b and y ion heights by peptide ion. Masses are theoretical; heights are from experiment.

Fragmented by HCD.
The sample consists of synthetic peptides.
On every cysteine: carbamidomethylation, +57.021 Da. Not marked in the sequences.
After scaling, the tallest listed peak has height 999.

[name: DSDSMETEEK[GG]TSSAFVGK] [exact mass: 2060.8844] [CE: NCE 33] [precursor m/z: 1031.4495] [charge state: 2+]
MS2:
147.113; 180 y(1)
203.066; 350 b(2)
204.134; 999 y(2)
303.203; 569 y(3)
318.093; 230 b(3)
405.125; 569 b(4)
450.271; 440 y(4)
521.308; 170 y(5)
536.166; 100 b(5)
608.340; 190 y(6)
665.208; 150 b(6)
695.372; 430 y(7)
766.256; 80 b(7)
796.420; 659 y(8)
872.907; 60 y(15)^2
895.299; 70 b(8)
930.420; 70 y(16)^2
1038.558; 380 y(9)
1167.600; 350 y(10)
1296.643; 390 y(11)
1397.691; 559 y(12)
1526.733; 240 y(13)

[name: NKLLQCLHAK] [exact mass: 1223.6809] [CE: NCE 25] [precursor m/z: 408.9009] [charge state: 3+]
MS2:
147.113; 150 y(1)
218.150; 180 y(2)
314.665; 70 y(5)^2
355.209; 260 y(3)
356.229; 310 b(3)
378.695; 120 y(6)^2
379.205; 40 b(6)^2
435.237; 490 y(7)^2
468.293; 190 y(4)
469.313; 240 b(4)
491.779; 170 y(8)^2
504.276; 80 b(8)^2
555.826; 999 y(9)^2
597.372; 70 b(5)
628.324; 579 y(5)
756.382; 400 y(6)
869.466; 210 y(7)
982.550; 40 y(8)

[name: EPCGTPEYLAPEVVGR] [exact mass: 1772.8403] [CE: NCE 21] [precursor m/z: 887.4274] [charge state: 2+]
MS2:
175.119; 10 y(1)
227.103; 30 b(2)
232.140; 170 y(2)
331.209; 110 y(3)
387.133; 20 b(3)
430.277; 40 y(4)
444.155; 10 b(4)
545.202; 220 b(5)
559.320; 10 y(5)
615.330; 300 y(11)^2
656.373; 729 y(6)
665.854; 30 y(12)^2
727.410; 410 y(7)
771.298; 10 b(7)
774.380; 110 y(14)^2
822.906; 60 y(15)^2
840.494; 210 y(8)
934.361; 20 b(8)
1003.557; 140 y(9)
1047.445; 50 b(9)
1118.482; 70 b(10)
1132.600; 30 y(10)
1229.652; 999 y(11)
1330.700; 30 y(12)
1387.722; 50 y(13)
1443.646; 10 b(13)
1542.714; 10 b(14)
1547.752; 10 y(14)

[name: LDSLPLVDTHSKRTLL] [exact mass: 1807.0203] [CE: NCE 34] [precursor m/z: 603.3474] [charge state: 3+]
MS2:
132.102; 60 y(1)
229.118; 340 b(2)
245.186; 10 y(2)
316.150; 280 b(3)
359.235; 10 y(6)^2
427.764; 20 y(7)^2
429.234; 20 b(4)
478.288; 90 y(8)^2
502.335; 50 y(4)
526.287; 20 b(5)
535.801; 70 y(9)^2
585.336; 230 y(10)^2
630.430; 40 y(5)
641.878; 120 y(11)^2
690.404; 999 y(12)^2
717.462; 120 y(6)
746.946; 50 y(13)^2
790.462; 90 y(14)^2
838.970; 20 b(15)^2
847.975; 70 y(15)^2
854.521; 110 y(7)
955.568; 120 y(8)
1070.595; 160 y(9)
1169.664; 110 y(10)
1282.748; 40 y(11)
1379.801; 60 y(12)

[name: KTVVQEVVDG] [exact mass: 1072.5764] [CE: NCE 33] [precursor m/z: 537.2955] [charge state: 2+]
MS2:
191.066; 999 y(2)
230.150; 40 b(2)
278.676; 70 b(5)^2
290.135; 170 y(3)
329.218; 80 b(3)
343.198; 160 b(6)^2
392.732; 50 b(7)^2
428.287; 190 b(4)
556.345; 150 b(5)
646.304; 10 y(6)
685.388; 679 b(6)
745.373; 20 y(7)
784.456; 569 b(7)
883.525; 140 b(8)

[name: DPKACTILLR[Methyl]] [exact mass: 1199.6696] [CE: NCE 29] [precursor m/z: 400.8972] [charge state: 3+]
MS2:
189.135; 300 y(1)
208.155; 30 y(3)^2
213.087; 20 b(2)
286.628; 20 b(5)^2
302.219; 360 y(2)
337.152; 20 b(6)^2
341.182; 20 b(3)
412.219; 60 b(4)
415.303; 999 y(3)
494.802; 20 y(8)^2
528.387; 160 y(4)
543.329; 20 y(9)^2
572.250; 80 b(5)
629.434; 30 y(5)
673.297; 190 b(6)
786.381; 20 b(7)

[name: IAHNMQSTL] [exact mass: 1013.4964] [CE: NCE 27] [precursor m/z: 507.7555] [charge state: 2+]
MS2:
132.102; 659 y(1)
185.128; 40 b(2)
233.150; 879 y(2)
320.182; 180 y(3)
322.187; 160 b(3)
348.168; 240 b(6)^2
391.684; 140 b(7)^2
436.230; 160 b(4)
442.208; 140 b(8)^2
448.240; 50 y(4)
451.213; 10 y(8)^2
567.271; 340 b(5)
693.324; 10 y(6)
695.329; 999 b(6)
782.361; 639 b(7)
830.383; 40 y(7)
883.409; 350 b(8)
901.420; 60 y(8)

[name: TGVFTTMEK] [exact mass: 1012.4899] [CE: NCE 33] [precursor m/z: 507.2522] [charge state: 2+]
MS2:
147.113; 470 y(1)
159.076; 430 b(2)
258.145; 410 b(3)
276.155; 190 y(2)
405.213; 60 b(4)
407.196; 200 y(3)
508.244; 270 y(4)
609.291; 490 y(5)
738.349; 90 b(7)
756.360; 999 y(6)
855.428; 160 y(7)
912.450; 180 y(8)